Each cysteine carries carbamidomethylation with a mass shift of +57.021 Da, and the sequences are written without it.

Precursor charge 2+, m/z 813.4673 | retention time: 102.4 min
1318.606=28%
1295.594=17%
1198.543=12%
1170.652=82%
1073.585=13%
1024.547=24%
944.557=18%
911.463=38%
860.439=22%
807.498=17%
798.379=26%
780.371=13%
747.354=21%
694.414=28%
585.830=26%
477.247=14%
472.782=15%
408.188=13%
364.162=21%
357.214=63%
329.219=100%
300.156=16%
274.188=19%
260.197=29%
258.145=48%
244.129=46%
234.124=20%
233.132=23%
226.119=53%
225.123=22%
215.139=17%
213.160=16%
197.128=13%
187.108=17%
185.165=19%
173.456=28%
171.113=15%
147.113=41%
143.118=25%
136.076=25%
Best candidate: VSGIVPEHLSSFLLK, very strong, 99%
Molecular formula: C76H124N18O21; Error: +0.7 ppm; Protein: UDP-N-acetylglucosamine 1-carboxyvinyltransferase (murA, Q8RIQ1); Order not fixed by the main ion series: V1-S2, P6-E7, S10-L13
Fragment assignments: 329.22 is a4, 1170.65 is y10, 357.21 is b4, 226.12 is b3-H2O, 258.15 is SGI internal, 244.13 is b3, 147.11 is y1, 260.20 is y2, 694.41 is y6, 585.83 is y10^2, 143.12 is GI-CO internal, 364.16 is PEH internal, 185.17 is IV-CO internal, 944.56 is y8, 807.50 is y7, 187.11 is b2, 213.16 is IV internal, 472.78 is y8^2, 171.11 is GI internal, 477.25 is PEHL internal, 197.13 is VP internal

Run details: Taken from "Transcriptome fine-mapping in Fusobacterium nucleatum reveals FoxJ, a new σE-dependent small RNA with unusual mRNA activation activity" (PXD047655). The specimen is from Fusobacterium nucleatum subsp. nucleatum ATCC 23726. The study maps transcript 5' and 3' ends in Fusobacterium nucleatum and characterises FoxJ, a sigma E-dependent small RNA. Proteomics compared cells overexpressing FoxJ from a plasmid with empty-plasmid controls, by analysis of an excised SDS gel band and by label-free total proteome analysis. Sample conditions: strain: ATCC 23726; material: cells; genome: NZ_CP028109.1. Cleaved with trypsin. Spectra were recorded on Orbitrap Fusion using HCD fragmentation.